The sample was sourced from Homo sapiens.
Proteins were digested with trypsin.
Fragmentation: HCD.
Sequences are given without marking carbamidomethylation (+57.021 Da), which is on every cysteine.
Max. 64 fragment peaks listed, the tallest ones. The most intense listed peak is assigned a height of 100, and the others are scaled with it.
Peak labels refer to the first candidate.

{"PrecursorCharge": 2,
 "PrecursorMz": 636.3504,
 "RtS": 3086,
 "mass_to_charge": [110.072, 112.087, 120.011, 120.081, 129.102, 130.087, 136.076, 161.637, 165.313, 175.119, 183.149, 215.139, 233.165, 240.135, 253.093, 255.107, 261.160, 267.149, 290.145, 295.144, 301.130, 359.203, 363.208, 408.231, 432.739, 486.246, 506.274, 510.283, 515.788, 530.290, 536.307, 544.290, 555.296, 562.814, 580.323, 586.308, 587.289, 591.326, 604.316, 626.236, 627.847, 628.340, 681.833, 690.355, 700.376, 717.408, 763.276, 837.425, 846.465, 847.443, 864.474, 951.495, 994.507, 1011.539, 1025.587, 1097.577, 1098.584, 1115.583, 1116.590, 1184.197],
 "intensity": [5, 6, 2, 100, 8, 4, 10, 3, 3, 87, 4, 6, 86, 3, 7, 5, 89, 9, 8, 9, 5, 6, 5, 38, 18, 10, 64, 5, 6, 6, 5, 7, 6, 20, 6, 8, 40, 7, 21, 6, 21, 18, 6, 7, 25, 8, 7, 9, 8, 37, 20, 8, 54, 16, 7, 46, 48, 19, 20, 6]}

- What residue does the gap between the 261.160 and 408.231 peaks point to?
  The residue matching the gap of 147.071 is phenylalanine (F), residue mass 147.068.

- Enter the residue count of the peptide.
  The peptide is 10 residues long.

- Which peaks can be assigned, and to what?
  120.081 imm. F, 261.160 b2, 175.119 y1, 233.165 a2, 506.274 y8++, 994.507 y8-NH3, 1098.584 b9 13C, 1097.577 b9, 587.289 y5-NH3, 408.231 b3, 847.443 y7-NH3, 700.376 y6-NH3, 604.316 y5, 562.814 y9++, 864.474 y7, 432.739 y7++, 1011.539 y8, 486.246 y4-NH3, 267.149 int(FF-CO), 295.144 int(FF), 717.408 y6, 290.145 y2, 846.465 y7-H2O, 586.308 y5-H2O, 112.087 imm. R-NH3, 359.203 y6++, 215.139 int(LT), 555.296 b4

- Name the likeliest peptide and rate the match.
  FLFFLTGRDR (prob. 99%)

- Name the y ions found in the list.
  y1, y2, y5, y6, y7, y8 and y9.

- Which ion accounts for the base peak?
  You are looking at imm. F at m/z 120.081, which corresponds to the immonium ion of phenylalanine.